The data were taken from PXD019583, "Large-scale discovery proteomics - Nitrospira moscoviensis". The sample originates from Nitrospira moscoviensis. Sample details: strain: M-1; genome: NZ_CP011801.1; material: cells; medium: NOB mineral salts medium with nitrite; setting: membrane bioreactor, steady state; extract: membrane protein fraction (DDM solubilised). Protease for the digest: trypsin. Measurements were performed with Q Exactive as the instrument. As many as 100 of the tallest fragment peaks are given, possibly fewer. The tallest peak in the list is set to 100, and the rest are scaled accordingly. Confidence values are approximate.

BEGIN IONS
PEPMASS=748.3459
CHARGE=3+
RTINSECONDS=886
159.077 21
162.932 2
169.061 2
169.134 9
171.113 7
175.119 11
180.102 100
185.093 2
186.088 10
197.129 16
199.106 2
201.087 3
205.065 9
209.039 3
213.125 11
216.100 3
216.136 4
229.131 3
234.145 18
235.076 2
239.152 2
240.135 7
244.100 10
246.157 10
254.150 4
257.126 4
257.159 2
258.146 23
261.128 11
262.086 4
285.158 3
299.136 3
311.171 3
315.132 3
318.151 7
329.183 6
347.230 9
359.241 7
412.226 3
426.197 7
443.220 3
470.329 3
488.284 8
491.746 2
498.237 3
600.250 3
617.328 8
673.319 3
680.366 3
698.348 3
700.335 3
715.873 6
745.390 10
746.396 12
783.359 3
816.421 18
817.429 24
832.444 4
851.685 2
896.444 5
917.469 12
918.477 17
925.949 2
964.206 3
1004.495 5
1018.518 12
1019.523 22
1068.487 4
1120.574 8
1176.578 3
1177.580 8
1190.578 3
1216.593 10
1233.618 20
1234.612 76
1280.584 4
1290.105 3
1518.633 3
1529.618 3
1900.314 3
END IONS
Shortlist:
* SAVANAEQKEM[Oxidation]GDSESM[Oxidation]VISK (prob. 90%)
Mods: oxidation on M11 and oxidation on M17; Precursor mass error: +2.9 ppm; Intensity explained: 16%; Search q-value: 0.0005; Source protein: Large ribosomal subunit protein uL22 (rplV, A0A0K2G9U8); Protein positions: 54-74; Species: Nitrospira moscoviensis
Marked peaks: 159.077 -> b2 | 216.136 -> y2-H2O | 234.145 -> y2 | 240.135 -> b3-H2O | 258.146 -> b3 | 311.171 -> b4-H2O | 329.183 -> b4 | 347.230 -> y3 | 426.197 -> b5-NH3 | 680.366 -> y6 | 832.444 -> y8-CH4SO | 896.444 -> y8 | 1004.495 -> y10-CH4SO | 1068.487 -> y10
Probable second peptide in the scan: LM[Oxidation]GGTTTAQEEIAR (2+, m/z 747.37): 175.119 -> y1 | 246.157 -> y2 | 261.128 -> b2 | 318.151 -> b3 | 359.241 -> y3 | 488.284 -> y4 | 617.328 -> y5 | 745.390 -> y6 | 816.421 -> y7 | 917.469 -> y8 | 1018.518 -> y9 | 1233.618 -> y12